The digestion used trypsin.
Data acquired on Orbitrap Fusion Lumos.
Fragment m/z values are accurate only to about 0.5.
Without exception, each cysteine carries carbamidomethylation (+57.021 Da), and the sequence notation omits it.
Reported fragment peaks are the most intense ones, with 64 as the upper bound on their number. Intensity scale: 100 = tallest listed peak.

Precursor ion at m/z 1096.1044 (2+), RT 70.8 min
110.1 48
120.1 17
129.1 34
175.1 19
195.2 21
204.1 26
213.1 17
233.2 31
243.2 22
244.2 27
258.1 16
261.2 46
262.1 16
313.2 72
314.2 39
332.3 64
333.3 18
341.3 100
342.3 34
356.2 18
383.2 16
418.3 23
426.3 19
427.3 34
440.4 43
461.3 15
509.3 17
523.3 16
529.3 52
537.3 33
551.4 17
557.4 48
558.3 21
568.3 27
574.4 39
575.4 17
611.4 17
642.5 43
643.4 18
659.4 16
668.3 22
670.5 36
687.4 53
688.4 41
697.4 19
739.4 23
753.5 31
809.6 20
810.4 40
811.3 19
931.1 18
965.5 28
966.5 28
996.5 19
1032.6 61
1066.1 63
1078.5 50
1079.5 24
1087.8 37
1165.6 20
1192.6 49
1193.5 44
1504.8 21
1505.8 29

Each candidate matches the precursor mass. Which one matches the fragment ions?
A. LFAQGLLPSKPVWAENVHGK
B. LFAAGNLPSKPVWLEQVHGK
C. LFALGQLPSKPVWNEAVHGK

LFAAGNLPSKPVWLEQVHGK (B). Matching b and y ions: 7 for A, 15 for B and 7 for C.

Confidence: 0.99
Peak identities: 110.1 is Imm-H | 120.1 is Imm-F | 129.1 is y1-H2O | 204.1 is y2 | 233.2 is a2 | 243.2 is b2-H2O | 244.2 is b2-NH3 | 261.2 is b2 | 332.3 is b3 | 341.3 is y3 | 440.4 is y4 | 551.4 is y5-NH3 | 557.4 is b6-NH3 | 558.3 is b6-NH3 isotope | 568.3 is y5 | 574.4 is b6 | 575.4 is b6 isotope | 659.4 is a7 | 670.5 is b7-NH3 | 687.4 is b7 | 697.4 is y6 | 809.6 is y14++ | 810.4 is y7 | 811.3 is y7 isotope | 996.5 is y8 | 1192.6 is y10 | 1193.5 is y10 isotope | 1504.8 is y13